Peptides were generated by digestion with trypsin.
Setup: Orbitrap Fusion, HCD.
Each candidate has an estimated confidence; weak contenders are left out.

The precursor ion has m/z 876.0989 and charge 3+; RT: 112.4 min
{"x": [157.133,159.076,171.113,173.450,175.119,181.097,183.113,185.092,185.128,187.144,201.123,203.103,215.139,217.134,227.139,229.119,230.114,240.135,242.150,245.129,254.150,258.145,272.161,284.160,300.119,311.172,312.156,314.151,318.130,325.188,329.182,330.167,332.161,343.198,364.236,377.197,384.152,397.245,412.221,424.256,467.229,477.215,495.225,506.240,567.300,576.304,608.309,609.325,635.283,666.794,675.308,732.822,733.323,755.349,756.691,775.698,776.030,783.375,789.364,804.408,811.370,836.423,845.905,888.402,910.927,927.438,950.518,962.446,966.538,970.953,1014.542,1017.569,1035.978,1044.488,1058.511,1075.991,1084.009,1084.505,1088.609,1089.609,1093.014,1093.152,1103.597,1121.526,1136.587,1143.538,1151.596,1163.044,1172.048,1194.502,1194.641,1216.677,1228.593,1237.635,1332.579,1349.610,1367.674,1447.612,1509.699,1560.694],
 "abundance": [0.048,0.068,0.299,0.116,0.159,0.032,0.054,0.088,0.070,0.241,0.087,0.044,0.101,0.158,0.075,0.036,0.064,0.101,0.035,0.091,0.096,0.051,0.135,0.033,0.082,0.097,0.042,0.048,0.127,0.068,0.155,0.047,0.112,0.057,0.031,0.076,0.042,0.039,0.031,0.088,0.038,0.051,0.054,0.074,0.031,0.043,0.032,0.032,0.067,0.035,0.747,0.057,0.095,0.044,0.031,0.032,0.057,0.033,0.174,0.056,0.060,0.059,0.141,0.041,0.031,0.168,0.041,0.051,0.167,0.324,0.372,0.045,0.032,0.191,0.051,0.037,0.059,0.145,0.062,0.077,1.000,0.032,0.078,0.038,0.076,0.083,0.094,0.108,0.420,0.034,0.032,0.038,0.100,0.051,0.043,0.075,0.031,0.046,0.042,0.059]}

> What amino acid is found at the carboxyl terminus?
It is arginine (R).

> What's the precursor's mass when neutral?
It comes to 2625.275 Da, via (m/z − 1.00728) × 3.

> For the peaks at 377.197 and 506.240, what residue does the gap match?
For a gap of 129.043, the match is glutamate (E), with residue mass 129.043.

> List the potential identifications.
VAIGTPFSYILDNC(cam)GINREEMAR (confidence 0.99)

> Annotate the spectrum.
175.119: y1, 377.197: y3, 506.240: y4, 635.283: y5, 1349.610: y11, 675.308: y11 2+, 732.822: y12 2+, 789.364: y13 2+, 845.905: y14 2+, 927.438: y15 2+, 970.953: y16 2+, 1044.488: y17 2+, 1093.014: y18 2+, 1143.538: y19 2+, 1172.048: y20 2+, 1228.593: y21 2+, 171.113: b2, 888.402: y7-NH3, 1058.511: y9-NH3, 1332.579: y11-NH3, 666.794: y11-NH3 2+, 1447.612: y12-NH3, 1560.694: y13-NH3, 962.446: y16-NH3 2+, 1035.978: y17-NH3 2+, 1084.009: y18-H2O 2+, 1084.505: y18-NH3 2+, 1163.044: y20-H2O 2+, 424.256: b5-H2O, 157.133: internal AI-CO, 159.076: internal GT, 185.128: internal AI, 201.123: internal LD-CO, 217.134: internal PF-CO, 229.119: internal LD, 242.150: internal AIG, 245.129: internal PF, 254.150: internal IGT-H2O, 272.161: internal IGT, 314.151: internal PFS-H2O, 332.161: internal PFS, 343.198: internal AIGT, 495.225: internal PFSY, 608.309: internal PFSYI, 733.323: y12 2+ isotope

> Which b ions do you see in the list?
b2.